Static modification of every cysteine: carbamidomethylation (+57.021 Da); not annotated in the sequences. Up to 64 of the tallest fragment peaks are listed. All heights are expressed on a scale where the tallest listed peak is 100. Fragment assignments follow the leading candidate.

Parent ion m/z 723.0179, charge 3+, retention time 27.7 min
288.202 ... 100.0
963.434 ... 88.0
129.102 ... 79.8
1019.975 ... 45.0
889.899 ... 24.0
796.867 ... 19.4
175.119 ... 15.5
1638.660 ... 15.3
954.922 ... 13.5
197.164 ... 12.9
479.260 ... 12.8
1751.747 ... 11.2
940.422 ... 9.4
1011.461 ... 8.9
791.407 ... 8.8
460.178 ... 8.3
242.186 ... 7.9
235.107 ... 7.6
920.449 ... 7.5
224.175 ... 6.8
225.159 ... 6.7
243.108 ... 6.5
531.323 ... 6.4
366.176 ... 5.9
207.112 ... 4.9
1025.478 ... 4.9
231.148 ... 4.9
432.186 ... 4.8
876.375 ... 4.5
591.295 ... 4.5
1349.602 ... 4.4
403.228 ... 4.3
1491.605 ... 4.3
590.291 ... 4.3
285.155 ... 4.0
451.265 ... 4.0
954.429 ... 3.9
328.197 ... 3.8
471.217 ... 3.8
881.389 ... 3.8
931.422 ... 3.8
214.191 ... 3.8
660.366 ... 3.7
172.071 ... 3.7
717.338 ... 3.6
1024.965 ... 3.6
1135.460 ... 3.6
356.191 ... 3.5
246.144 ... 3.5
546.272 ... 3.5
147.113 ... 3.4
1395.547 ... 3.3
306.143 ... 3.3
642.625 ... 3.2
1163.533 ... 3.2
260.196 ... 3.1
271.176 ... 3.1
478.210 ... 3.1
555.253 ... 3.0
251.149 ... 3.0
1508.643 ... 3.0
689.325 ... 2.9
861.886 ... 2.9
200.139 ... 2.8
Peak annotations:
175.119 → y1+ +R
288.202 → y2+ +L
403.228 → y3+ +D
531.323 → y4+ +K
660.366 → y5+ +E
791.407 → y6+ +M
920.449 → y7+ +E
1163.533 → y9+ +NE
1349.602 → y11+ +GE
796.867 → y13++ +SR
889.899 → y15++ +GE
963.434 → y16++ +F
642.625 → y16+++
1019.975 → y17++ +L
242.186 → b2+ +KL
940.422 → b16++
271.176 → y2-NH3+
881.389 → y15-NH3++
954.429 → y16-H2O++
954.922 → y16-NH3++
1011.461 → y17-NH3++
224.175 → b2-H2O+
225.159 → b2-NH3+
931.422 → b16-H2O++
214.191 → a2+
717.338 → p-NH3+++
Peptide call: KLFGESRGENEEMEKDLR
P(correct): 99%
Next best: none close
Molecular formula: C90H147N27O33S | Precursor error: -2.6 ppm | Explained intensity: 60% | Bond coverage: 13 of 17 | Species: Homo sapiens | Residues the ladder does not order: G4-E5, S6-R7, G8-E9, N10-E11

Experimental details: Biological source: Homo sapiens. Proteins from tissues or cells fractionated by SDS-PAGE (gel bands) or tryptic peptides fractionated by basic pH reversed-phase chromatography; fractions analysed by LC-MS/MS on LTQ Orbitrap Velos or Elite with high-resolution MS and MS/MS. Conditions of this sample: clinical group: histologically normal; time: fetal; material: heart; extract: basic reversed-phase peptide fractionation; method: basic reversed-phase fractionation, LTQ Orbitrap Elite; fraction: 13. Digestion was done with trypsin. Fragmentation = HCD.